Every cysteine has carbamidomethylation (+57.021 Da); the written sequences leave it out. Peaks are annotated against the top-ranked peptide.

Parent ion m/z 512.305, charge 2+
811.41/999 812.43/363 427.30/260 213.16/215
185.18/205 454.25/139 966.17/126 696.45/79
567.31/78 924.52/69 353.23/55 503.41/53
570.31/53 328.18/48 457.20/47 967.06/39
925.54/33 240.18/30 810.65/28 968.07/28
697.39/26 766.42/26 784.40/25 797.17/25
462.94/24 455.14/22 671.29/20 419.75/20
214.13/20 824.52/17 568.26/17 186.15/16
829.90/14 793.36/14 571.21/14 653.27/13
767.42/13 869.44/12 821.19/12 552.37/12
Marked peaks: y2+ +SK[Label:13C(6)] at 240.18, y3+ +L at 353.23, y4+ +T at 454.25, y5+ +L at 567.31, y6+ +E at 696.45, y7+ +D at 811.41, y8+ +L at 924.52, y8++ at 462.94, b2+ +VL at 213.16, b3+ +D at 328.18, b4+ +E at 457.20, b5+ +L at 570.31, b6+ +T at 671.29, b7+ +L at 784.40, b7-H2O+ at 766.42, a2+ at 185.18, prec-H2O++ at 503.41, y4+ isotope at 455.14, y5+ isotope at 568.26, b5+ isotope at 571.21, y6+ isotope at 697.39, y7+ isotope at 812.43, y8+ isotope at 925.54
What it could be:
1. VLDELTLSK[Label:13C(6)], confident
Chemical formula: C39[13C]6H80N10O16 | Monoisotopic mass: 1022.5955 Da | Explained intensity: 80% | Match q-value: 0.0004 | Protein: Keratin, type I cytoskeletal 10 (Krt10, P02535) | Position in protein: 256-264 | Taxon: Mus musculus | Order not shown by the fragments: S8-K9

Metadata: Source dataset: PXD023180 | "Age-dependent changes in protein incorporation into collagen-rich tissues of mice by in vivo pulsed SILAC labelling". Species sampled: Mus musculus. Sample conditions: treatment: pulsed SILAC heavy lysine diet. Digestion was done with trypsin. Fragmented by CID. Expect fragment mass errors of up to 0.5 m/z.